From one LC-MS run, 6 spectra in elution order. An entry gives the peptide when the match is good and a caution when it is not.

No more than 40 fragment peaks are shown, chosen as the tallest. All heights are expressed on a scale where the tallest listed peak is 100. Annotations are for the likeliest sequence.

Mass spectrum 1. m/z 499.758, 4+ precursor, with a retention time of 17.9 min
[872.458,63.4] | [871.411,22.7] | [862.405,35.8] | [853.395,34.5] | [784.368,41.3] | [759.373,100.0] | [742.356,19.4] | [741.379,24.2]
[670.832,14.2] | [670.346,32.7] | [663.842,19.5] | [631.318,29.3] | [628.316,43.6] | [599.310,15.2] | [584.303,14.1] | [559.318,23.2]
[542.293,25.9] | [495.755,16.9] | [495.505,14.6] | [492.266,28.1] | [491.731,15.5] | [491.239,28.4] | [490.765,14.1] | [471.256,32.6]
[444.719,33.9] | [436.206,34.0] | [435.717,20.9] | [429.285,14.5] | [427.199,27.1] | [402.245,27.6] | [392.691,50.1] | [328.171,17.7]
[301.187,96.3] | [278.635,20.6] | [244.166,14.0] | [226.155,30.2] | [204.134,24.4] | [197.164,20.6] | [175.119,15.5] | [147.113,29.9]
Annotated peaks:
y1 147.113
y2 204.134
y3 301.187
y4 429.285
y11++ 628.316
y12++ 663.842
b4 471.256
b5 542.293
b6 670.346
b7 741.379
b14++ 784.368
p-NH3++++ 495.505
p-NH3++++ 13C 495.755
First choice: KLNDAQAPKEEDNNKPGK
Conf.: 0.90
Bonds covered: 8 of 17 | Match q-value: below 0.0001

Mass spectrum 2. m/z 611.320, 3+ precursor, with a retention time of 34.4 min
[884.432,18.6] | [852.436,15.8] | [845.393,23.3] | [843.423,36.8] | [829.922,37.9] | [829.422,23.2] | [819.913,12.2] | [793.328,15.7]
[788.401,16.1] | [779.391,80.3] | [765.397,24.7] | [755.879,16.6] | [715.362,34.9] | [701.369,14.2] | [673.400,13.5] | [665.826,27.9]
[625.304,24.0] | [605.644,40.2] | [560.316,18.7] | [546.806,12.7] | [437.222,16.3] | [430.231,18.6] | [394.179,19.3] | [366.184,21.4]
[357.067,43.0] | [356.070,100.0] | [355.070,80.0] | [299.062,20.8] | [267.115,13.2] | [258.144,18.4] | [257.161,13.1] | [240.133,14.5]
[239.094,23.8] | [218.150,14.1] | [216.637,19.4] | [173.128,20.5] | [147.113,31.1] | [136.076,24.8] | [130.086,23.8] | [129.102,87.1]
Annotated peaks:
y1 147.113
b6 625.304
b8 845.393
b12++ 665.826
b13++ 715.362
b14++ 779.391
b15++ 843.423
y1-H2O 129.102
y1-NH3 130.086
y2-H2O 257.161
y2-NH3 258.144
p-NH3+++ 605.644
Y immonium 136.076
First choice: (+42.01)-ANRGPSYGLSREVQQK
Conf.: 0.90
Bonds covered: 6 of 15 | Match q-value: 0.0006

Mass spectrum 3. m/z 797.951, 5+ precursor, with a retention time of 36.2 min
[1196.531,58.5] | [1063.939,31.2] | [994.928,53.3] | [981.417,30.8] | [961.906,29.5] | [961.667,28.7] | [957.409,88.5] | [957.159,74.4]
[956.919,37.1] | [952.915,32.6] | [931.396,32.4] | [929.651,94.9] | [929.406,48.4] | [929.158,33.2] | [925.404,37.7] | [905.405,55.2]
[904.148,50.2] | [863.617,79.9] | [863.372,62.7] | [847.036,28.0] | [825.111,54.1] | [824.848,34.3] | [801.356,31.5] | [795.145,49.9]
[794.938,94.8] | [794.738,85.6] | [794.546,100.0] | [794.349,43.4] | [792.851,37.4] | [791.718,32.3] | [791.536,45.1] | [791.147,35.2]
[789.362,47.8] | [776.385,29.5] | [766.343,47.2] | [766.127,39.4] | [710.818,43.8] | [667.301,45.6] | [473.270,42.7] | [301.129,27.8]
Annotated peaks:
y8 905.405
y11 1196.531
y12++ 667.301
y13++ 710.818
y18++ 994.928
y25+++ 981.417
y16-NH3++ 929.406
y17-H2O++ 957.409
p-H2O^5 794.349
p-NH3^5 794.546
First choice: GSQTYHQGGQFEQHFQHGGYQYSHSGFGQGRHYTS
Conf.: 0.60

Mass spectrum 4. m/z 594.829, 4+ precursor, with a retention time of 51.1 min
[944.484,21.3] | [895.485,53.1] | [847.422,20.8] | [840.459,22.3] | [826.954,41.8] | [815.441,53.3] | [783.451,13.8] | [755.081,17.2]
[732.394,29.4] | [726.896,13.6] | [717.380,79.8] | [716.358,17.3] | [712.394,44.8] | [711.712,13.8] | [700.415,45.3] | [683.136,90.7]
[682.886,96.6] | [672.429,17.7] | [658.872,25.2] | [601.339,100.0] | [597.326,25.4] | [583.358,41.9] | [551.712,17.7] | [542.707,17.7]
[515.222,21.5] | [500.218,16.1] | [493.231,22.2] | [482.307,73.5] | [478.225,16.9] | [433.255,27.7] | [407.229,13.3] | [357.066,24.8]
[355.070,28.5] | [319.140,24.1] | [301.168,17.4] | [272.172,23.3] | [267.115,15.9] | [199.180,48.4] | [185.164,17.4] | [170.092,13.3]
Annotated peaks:
y2 272.172
y13++ 726.896
y14++ 783.451
y15++ 826.954
y16++ 895.485
y16+++ 597.326
y20+++ 717.380
y21+++ 755.081
a2 199.180
First choice: LLSSSVHSLLSLEERNKGPGPR
Conf.: 0.90
Bonds covered: 7 of 21 | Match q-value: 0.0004

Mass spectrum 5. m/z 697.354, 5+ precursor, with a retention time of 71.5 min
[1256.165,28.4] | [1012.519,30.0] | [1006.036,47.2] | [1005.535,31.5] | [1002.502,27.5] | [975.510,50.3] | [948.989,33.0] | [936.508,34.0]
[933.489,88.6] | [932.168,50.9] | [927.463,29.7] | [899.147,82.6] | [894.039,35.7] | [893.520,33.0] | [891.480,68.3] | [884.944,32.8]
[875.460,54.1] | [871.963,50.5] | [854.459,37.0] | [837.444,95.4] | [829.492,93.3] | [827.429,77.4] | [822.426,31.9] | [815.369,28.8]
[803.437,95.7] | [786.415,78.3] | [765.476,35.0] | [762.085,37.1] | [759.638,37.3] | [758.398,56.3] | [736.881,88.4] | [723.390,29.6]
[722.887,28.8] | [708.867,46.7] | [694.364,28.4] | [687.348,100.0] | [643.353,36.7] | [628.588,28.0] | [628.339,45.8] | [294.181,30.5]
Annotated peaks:
y2 294.181
y12++ 803.437
y13++ 871.963
y17+++ 762.085
y19+++ 837.444
y20+++ 875.460
y21+++ 899.147
y22+++ 932.168
y5-NH3 723.390
First choice: TESNQEVANPEHYIKHPLQNRWALWFFK
Conf.: 0.90
Bonds covered: 8 of 27 | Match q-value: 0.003

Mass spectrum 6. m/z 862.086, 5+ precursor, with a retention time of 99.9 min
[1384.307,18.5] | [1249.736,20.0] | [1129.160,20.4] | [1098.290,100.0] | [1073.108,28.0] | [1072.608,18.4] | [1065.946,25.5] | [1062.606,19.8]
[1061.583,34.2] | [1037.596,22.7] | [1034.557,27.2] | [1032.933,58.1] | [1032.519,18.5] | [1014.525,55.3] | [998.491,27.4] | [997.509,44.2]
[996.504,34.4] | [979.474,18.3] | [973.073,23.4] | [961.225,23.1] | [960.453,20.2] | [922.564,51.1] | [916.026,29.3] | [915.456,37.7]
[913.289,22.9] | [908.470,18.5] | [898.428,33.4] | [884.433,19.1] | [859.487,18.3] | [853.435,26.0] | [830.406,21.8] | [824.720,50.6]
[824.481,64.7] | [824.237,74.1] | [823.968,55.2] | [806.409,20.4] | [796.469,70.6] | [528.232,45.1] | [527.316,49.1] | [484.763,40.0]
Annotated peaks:
y7 796.469
y15++ 859.487
y16++ 916.026
y19++ 1072.608
y20++ 1129.160
y22++ 1249.736
y25+++ 922.564
y28+++ 1032.933
y29+++ 1065.946
y30+++ 1098.290
b8 915.456
b9 1014.525
b8-NH3 898.428
b9-H2O 996.504
b9-NH3 997.509
y19++ 13C 1073.108
First choice: QMEVKEGLVPVSEDPVAIKIAELLETVTLIHKPVSLQPR
Conf.: 0.90
Bonds covered: 11 of 38 | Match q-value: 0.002

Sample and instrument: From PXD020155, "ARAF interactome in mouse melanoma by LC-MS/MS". Sample: Mus musculus. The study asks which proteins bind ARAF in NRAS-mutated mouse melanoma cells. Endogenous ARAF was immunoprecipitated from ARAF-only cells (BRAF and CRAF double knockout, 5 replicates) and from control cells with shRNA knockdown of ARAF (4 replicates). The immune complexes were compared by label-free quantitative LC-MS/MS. The sample: strain: NRAS-mutated mouse melanoma cells; material: cultured melanoma cells; medium: HAM F-12 with 10% fetal bovine serum; extract: anti-ARAF immunoprecipitation, on-bead tryptic digest. The protease here was trypsin. Instrument used: Q Exactive HF-X. Fragmentation used: HCD.